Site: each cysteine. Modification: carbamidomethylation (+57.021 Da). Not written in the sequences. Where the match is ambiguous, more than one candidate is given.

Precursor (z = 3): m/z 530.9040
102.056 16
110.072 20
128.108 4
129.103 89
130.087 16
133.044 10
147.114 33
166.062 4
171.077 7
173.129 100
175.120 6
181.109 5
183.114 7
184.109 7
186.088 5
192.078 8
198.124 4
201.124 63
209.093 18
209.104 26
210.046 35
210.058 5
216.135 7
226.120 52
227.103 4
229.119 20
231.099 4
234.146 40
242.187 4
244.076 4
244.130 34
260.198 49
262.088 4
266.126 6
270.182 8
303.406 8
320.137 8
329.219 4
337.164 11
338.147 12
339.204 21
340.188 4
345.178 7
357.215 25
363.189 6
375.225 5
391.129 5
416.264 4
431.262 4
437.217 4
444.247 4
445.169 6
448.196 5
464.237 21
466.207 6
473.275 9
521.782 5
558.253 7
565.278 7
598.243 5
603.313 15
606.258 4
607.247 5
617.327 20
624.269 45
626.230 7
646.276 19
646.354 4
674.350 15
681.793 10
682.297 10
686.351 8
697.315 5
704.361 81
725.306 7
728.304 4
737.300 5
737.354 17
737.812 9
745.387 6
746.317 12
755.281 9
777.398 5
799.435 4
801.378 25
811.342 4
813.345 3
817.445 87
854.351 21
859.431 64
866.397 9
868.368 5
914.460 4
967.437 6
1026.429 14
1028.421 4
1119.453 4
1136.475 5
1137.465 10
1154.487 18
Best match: VEAHQCELCTESK
P(correct): 0.99
Mods: only the fixed ones
Mass error: +5.5 ppm
Bond coverage: 12 of 12
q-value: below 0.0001
From protein: GH09876p (BEST:GH09876, Q9VJ22)
Location: 381-393
Fragment assignments:
102.056: imm E
110.072: imm H
129.103: y1-H2O+
130.087: y1-NH3+
133.044: imm C(cam)
147.114: y1+
201.124: a2+
216.135: y2-H2O+
229.119: b2+
234.146: y2+
320.137: internal EAH-H2O
337.164: internal AHQ
338.147: internal EAH
345.178: y3-H2O+
363.189: y3+
391.129: internal CTE
437.217: b4+
464.237: y4+
466.207: internal EAHQ
565.278: b5+
606.258: y5-H2O+
607.247: y5-NH3+
624.269: y5+
646.276: y10++
681.793: y11++
682.297: y11++ isotope
697.315: a6+
725.306: b6+
737.354: y6+
746.317: y12++
854.351: b7+
866.397: y7+
967.437: b8+
1026.429: y8+
1136.475: y9-H2O+
1137.465: y9-NH3+
1154.487: y9+
Apparently also in the isolation window: DKLSGNADLK [z=2] - b2+ 244.130, y2+ 260.198, b3+ 357.215, y3+ 375.225, b4+ 444.247, y6+ 617.327, b7+ 686.351, y7+ 704.361, b8+ 801.378, y8+ 817.445, b9+ 914.460

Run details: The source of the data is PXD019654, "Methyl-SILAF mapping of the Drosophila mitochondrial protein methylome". The sample originates from Drosophila melanogaster. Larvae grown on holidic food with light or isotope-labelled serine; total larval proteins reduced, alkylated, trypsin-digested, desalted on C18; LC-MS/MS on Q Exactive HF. Protein cleavage by trypsin. The method of fragmentation was HCD.